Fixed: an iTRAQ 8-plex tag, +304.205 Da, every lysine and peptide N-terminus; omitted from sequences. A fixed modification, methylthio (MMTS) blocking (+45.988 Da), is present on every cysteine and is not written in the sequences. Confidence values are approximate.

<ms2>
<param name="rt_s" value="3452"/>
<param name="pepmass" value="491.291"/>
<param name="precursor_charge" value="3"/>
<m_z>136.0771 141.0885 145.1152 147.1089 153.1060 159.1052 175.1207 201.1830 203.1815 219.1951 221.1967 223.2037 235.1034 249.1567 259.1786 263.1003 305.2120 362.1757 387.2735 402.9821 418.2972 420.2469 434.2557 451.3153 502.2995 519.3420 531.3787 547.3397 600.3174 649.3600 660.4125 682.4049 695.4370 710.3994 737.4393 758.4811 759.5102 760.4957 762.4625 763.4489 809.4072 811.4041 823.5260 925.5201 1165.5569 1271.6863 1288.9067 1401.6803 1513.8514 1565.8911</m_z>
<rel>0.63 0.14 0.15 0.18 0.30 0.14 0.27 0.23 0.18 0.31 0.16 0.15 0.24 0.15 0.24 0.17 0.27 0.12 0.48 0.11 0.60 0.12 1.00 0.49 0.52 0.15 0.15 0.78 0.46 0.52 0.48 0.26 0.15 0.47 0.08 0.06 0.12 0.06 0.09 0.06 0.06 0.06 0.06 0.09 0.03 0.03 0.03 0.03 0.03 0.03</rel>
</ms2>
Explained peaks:
434.2557,b1+
547.3397,b2+
136.0771,immonium Y
649.3600,y5+
502.2995,y4+
387.2735,y3+
710.3994,b3+
175.1207,y1+
305.2120,whole tag
682.4049,a3+
519.3420,a2+
762.4625,y6+
925.5201,y7+
Possible identities:
1. ELYLFDVLR, 90%
Calculated monoisotopic mass: 1470.8389 Da
Share of listed intensity explained: 47%
Bonds covered: 7 of 8
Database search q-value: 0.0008
Protein: Asparagine synthetase [glutamine-hydrolyzing] (ASNS, P08243)
Taxon: Homo sapiens

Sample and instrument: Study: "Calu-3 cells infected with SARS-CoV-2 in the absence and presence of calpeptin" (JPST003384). Origin (species): Homo sapiens. The sample: strain: Calu-3; material: cells. Proteolytic enzyme: trypsin. Instrument: TripleTOF 5600.